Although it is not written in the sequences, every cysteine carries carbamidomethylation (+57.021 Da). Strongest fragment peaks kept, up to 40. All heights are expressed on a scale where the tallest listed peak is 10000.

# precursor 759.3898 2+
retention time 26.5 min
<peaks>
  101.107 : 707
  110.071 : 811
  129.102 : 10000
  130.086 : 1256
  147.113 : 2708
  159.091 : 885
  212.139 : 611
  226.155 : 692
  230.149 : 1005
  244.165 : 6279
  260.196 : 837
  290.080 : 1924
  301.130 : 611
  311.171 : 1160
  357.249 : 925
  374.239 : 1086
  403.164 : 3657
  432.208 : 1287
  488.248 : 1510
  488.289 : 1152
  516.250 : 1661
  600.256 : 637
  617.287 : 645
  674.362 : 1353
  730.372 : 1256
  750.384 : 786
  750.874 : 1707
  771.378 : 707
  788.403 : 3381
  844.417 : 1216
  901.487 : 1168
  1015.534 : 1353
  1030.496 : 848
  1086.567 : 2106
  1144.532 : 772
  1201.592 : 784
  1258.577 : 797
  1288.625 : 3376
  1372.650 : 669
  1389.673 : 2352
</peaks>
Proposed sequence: KTSDANINWNNLK [99%]
Molecular formula: C65H104N20O22; Intensity explained: 70%; Backbone bonds with an ion: 12 of 12; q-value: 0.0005; Source protein: Serotransferrin (TF, Q29443); Residues: 456-468; Protein's organism: Bos taurus; Peptide ends: one end was not made by the enzyme; Order taken from the database: none
Identified fragments:
101.107: a1
129.102: y1-H2O
130.086: y1-NH3
147.113: y1
159.091: imm W
212.139: b2-H2O
230.149: b2
260.196: y2
301.130: int(NW)
374.239: y3
432.208: b4
600.256: b6-NH3
617.287: b6
674.362: y5
730.372: b7
750.384: parent-H2O²⁺
750.874: parent-NH3²⁺
771.378: y6-NH3
788.403: y6
844.417: b8
901.487: y7
1015.534: y8
1030.496: b9
1086.567: y9
1144.532: b10
1201.592: y10
1258.577: b11
1288.625: y11
1372.650: y12-NH3
1389.673: y12

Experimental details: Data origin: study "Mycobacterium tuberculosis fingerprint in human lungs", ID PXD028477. Organisms in this study: Homo sapiens and Mycobacterium tuberculosis H37Rv. Sample details: material: exhaled breath condensate; extract: total protein, trypsin digest. The protease used was trypsin. Recorded on Q Exactive HF-X.